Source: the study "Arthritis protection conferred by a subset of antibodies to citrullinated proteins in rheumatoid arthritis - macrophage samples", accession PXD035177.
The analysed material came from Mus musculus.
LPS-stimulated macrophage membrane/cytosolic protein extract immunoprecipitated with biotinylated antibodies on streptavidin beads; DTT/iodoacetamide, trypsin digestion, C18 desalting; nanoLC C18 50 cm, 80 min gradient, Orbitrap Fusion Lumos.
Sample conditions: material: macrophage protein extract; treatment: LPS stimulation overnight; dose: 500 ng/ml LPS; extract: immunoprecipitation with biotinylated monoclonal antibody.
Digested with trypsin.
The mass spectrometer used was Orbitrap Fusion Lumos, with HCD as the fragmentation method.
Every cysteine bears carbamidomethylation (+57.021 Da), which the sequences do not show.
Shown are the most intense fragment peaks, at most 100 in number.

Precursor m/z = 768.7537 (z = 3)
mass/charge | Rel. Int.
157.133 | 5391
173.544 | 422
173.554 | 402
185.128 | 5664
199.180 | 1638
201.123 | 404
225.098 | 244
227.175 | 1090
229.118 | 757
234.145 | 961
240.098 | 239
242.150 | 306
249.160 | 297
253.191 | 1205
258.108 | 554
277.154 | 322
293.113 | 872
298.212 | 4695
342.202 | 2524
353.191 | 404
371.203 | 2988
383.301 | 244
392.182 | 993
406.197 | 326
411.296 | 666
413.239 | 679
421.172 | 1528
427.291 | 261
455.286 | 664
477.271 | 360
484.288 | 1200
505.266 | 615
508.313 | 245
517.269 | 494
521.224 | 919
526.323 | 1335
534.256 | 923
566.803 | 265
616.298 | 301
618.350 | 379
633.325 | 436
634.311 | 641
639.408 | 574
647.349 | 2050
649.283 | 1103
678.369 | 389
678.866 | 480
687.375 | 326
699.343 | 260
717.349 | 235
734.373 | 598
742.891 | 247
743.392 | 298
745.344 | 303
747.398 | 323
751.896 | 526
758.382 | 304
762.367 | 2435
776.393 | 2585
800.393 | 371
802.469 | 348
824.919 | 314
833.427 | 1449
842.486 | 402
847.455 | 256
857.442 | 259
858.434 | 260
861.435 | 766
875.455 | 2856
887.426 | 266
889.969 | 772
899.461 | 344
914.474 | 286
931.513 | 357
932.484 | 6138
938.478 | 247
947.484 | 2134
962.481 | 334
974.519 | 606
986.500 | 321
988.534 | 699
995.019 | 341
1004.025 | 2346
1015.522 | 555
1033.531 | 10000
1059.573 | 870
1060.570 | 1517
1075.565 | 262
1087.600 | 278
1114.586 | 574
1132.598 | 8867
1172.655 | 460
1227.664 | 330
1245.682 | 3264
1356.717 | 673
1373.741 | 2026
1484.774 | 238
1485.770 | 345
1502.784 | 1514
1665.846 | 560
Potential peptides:
1. ALILDLYEQIVTGVEYIHSK, near certain, 99%
Mods: none
Formula: C107H170N24O32
Calculated mass: 2303.2413 Da
Bonds covered: 17 of 19
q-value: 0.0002
Taxon: Mus musculus
Measured neutral mass: 2303.239 Da
Order not fixed by the main ion series: A1-L2, S19-K20
Matched peaks: a2 = 157.13, b2 = 185.13, int(LI-CO) = 199.18, int(VT) = 201.12, int(HS) = 225.10, int(LI) = 227.18, int(LD) = 229.12, y2 = 234.15, int(EQ-H2O) = 240.10, int(QI) = 242.15, int(LY-CO) = 249.16, int(EQ) = 258.11, int(LY) = 277.15, int(YE) = 293.11, b3 = 298.21, int(ILD) = 342.20, y3-H2O = 353.19, y3 = 371.20, a4 = 383.30, int(DLY) = 392.18, int(LYE) = 406.20, b4 = 411.30, int(YEQ) = 421.17, int(LILD) = 455.29, y4 = 484.29, int(LDLY) = 505.27, b5-H2O = 508.31, y9 2+ = 517.27, int(DLYE) = 521.22, b5 = 526.32, int(LYEQ) = 534.26, y10 2+ = 566.80, b6 = 639.41, y5 = 647.35, y12-H2O 2+ = 678.37, y12-NH3 2+ = 678.87, y12 2+ = 687.38, y13-H2O 2+ = 742.89, y13-H2O 2+ 13C = 743.39, y13 2+ = 751.90, y6-H2O = 758.38, y6 = 776.39, b7 = 802.47, y14-NH3 2+ = 824.92, y14 2+ = 833.43, y7-NH3 = 858.43, y7 = 875.46, y15 2+ = 889.97, y8-H2O = 914.47, b8 = 931.51, y8 = 932.48, y16-H2O 2+ = 938.48, y16 2+ = 947.48, y17-H2O 2+ = 995.02, y17 2+ = 1004.03, y9-H2O = 1015.52, y9 = 1033.53, b9 = 1059.57, y18 2+ = 1060.57, y10-H2O = 1114.59, y10 = 1132.60, b10 = 1172.66, y11-H2O = 1227.66, y11 = 1245.68, y12-NH3 = 1356.72, y12 = 1373.74, y13-H2O = 1484.77, y13-NH3 = 1485.77, y13 = 1502.78, y14 = 1665.85